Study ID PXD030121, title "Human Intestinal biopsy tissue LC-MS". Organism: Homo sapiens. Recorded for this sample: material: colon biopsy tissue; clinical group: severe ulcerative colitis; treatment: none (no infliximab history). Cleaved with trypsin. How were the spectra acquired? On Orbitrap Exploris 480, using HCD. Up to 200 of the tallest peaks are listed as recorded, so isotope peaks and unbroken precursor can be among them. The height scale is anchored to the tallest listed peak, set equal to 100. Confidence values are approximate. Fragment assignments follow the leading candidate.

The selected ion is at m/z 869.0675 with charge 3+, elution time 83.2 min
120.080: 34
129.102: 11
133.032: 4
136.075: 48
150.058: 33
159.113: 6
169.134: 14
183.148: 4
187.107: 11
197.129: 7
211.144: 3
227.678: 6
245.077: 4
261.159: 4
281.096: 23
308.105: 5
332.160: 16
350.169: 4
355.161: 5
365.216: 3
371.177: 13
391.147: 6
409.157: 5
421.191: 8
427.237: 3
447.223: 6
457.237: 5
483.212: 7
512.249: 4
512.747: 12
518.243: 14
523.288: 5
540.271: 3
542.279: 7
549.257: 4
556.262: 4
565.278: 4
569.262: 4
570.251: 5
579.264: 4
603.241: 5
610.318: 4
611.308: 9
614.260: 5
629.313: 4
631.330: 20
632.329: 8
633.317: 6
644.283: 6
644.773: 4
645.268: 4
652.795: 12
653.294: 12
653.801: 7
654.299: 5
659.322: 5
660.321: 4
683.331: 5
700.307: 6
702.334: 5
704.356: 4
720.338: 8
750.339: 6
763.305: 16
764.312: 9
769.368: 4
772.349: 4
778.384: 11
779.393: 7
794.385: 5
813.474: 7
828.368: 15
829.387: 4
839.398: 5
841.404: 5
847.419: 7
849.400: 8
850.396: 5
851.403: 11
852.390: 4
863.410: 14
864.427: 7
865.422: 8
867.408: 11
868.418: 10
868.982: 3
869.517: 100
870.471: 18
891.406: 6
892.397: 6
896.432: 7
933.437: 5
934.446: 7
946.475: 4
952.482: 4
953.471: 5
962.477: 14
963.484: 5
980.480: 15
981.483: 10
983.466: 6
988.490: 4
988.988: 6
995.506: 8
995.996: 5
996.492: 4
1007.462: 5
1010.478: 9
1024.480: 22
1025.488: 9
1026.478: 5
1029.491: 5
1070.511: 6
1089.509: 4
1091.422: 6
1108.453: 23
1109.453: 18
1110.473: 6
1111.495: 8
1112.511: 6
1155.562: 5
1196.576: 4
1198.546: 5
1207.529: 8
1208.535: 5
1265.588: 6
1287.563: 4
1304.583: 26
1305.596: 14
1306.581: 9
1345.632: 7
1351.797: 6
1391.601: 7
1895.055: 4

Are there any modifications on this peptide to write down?
Yes, the peptide has carbamidomethylation on C6 and carbamidomethylation on C15.

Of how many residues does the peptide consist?
Residue count: 22.

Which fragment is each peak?
y_1 +M 150.058; y_2 +M 281.096; y_3 +Q 409.157; y_6 +PEQ 763.305; y_7 +K 891.406; y_9 +GC(cam) 1108.453; y_10 +V 1207.529; y_11 +P 1304.583; y_11 2+ 652.795; y_12 +S 1391.601; b_2 +VS 187.107; b_3 +Y 350.169; b_4 +P 447.223; b_6 +LC(cam) 720.338; b_7 +F 867.408; b_8 +I 980.480; y_3-H2O 391.147; y_9-NH3 1091.422; y_11-NH3 1287.563; y_11-NH3 2+ 644.283; y_16-H2O 2+ 934.446; b_3-H2O 332.160; b_6-H2O 702.334; b_7-H2O 849.400; b_8-H2O 962.477; b_10-H2O 1196.576; b_18-NH3 2+ 1026.478; a_2 159.113; parent-NH3 3+ 863.410; internal PV-CO 169.134; internal PL-CO 183.148; internal PV 197.129; internal PL 211.144; internal FI 261.159; internal C(cam)F 308.105; internal PEQ 355.161; internal PLC(cam) 371.177; internal LC(cam)F 421.191; internal PLC(cam)F 518.243; internal PEQQM 614.260; internal PLC(cam)FI 631.330; immonium F 120.080; immonium Y 136.075; internal PLC(cam)FI isotope 632.329; y_11 2+ isotope 653.294; y_11 2+ 2nd isotope 653.801; y_11 2+ 3rd isotope 654.299; y_6 isotope 764.312; b_7-H2O isotope 850.396; b_7 isotope 868.418; b_8-H2O isotope 963.484; b_8 isotope 981.483; y_9 isotope 1109.453; y_10 isotope 1208.535; y_11 isotope 1305.596

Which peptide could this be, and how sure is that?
{"VSYPLC(cam)FIFSSPVGC(cam)KPEQQMM": "almost certain, 99%"}

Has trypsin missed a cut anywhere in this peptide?
None were missed.